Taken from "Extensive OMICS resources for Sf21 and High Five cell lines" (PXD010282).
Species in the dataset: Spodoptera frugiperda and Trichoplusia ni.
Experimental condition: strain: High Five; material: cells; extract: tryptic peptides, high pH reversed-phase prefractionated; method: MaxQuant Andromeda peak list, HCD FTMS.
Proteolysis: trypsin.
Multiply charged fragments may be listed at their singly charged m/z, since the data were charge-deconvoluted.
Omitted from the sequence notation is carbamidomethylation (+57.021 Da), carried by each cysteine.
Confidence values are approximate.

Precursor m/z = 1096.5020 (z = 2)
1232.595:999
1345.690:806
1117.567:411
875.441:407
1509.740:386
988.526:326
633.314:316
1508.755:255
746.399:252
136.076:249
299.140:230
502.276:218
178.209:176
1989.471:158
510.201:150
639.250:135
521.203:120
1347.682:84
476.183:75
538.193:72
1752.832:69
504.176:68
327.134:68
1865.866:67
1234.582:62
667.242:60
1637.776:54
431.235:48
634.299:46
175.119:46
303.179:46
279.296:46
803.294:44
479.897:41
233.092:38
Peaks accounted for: 136.076: imm. Y; 175.119: y1; 299.140: a2; 303.179: y2; 327.134: b2; 431.235: y3; 502.276: y4; 538.193: b5-NH3; 633.314: y5; 667.242: b6-NH3; 746.399: y6; 875.441: y7; 988.526: y8; 1117.567: y9; 1232.595: y10; 1345.690: y11; 1508.755: y12; 1637.776: y13; 1865.866: y16
Best candidate: YYGGNEYIDEIEIMAQQR, very high
Modified residues: none
Share of listed intensity explained: 74%
Bonds covered: 14 of 17
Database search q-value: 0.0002
Protein match: Serine hydroxymethyltransferase (LOC113491873, A0A7E5V9B9)
Location: 117-134
Measured neutral mass: 2190.989 Da